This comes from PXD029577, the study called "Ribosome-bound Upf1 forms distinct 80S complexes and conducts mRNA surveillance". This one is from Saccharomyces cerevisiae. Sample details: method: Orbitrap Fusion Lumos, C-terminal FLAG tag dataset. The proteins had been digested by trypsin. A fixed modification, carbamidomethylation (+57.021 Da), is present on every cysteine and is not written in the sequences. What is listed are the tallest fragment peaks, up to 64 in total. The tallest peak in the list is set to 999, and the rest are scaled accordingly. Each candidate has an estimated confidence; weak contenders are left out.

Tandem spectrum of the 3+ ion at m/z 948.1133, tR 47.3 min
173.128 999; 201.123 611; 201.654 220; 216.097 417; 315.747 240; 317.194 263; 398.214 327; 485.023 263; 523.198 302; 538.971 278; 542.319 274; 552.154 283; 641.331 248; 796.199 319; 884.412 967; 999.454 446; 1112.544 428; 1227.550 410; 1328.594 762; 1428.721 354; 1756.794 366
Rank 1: TVTNVEDLDVAEEVTDIDHDTVDAAR (very likely)
Formula: C117H188N32O50; Backbone bonds with an ion: 8 of 25; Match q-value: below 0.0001; Protein: Protein IBD2 (IBD2, P53892); Protein positions: 197-222; Organism: Saccharomyces cerevisiae; Precursor neutral mass: 2841.318 Da
Marked peaks: a2 at 173.13 | b2 at 201.12 | int. TN at 216.10 | y3 at 317.19 | y8 at 884.41 | y9 at 999.45 | y10 at 1112.54 | y11 at 1227.55 | y12 at 1328.59 | y16 at 1756.79